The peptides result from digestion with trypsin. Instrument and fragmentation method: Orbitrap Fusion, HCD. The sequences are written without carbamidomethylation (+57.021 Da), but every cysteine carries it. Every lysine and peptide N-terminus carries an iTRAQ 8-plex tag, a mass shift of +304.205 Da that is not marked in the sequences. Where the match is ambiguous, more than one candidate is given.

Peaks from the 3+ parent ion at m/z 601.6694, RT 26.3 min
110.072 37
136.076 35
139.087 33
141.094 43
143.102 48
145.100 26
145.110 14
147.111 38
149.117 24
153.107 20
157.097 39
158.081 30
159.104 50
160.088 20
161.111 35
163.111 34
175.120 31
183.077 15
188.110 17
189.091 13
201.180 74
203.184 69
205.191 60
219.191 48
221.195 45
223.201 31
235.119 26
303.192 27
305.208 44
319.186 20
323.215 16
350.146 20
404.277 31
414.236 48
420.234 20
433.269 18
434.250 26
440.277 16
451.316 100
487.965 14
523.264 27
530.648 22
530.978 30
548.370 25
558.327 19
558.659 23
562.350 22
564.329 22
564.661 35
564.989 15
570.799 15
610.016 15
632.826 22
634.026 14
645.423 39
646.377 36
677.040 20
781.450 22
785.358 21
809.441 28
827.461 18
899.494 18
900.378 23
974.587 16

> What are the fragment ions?
451.316 is y1, 548.370 is y2, 645.423 is y3, 323.215 is y3++, 404.277 is b1, 646.377 is b4, 809.441 is b5, 570.799 is b8-H2O++, 781.450 is a5, 110.072 is imm. H, 136.076 is imm. Y

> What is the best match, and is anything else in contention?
{"VGQGYPHDPPK": "99%"}